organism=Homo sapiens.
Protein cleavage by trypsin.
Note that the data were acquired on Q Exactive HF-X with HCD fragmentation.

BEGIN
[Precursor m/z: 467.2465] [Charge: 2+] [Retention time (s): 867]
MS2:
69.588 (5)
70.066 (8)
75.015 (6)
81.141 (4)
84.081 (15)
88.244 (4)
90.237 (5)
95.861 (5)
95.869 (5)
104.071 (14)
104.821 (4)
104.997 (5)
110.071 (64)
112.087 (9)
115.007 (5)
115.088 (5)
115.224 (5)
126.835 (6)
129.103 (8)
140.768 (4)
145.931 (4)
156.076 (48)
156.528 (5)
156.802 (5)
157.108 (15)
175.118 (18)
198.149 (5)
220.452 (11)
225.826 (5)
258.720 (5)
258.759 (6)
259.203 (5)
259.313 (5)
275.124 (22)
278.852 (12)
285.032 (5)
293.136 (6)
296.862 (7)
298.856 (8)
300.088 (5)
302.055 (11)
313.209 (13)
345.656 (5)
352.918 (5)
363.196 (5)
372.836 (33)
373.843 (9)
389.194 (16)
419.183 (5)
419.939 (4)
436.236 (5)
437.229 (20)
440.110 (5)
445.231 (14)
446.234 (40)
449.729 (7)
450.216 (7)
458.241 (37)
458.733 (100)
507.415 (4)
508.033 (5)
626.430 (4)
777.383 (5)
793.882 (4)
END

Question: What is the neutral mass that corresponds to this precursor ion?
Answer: That works out to 932.478 Da: (m/z − 1.00728) × 2.

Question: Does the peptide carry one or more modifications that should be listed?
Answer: No modification to report.

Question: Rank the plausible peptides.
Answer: RREESTR
Estimated probability: 85%
Next best: another sequence or form - 15%

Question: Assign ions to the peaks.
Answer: 175.118 = y1, 363.196 = y3, 777.383 = y6, 389.194 = y6 2+, 313.209 = b2, 157.108 = y1-H2O, 458.241 = precursor-H2O 2+, 458.733 = precursor-NH3 2+, 112.087 = R-NH3 immonium

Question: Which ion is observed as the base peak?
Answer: The peak at m/z 458.733 is precursor-NH3 2+: the whole peptide after loss of ammonia.

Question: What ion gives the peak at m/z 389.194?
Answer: The peak at m/z 389.194 belongs to y6 2+, i.e. the last 6 residues (REESTR), charge 2+.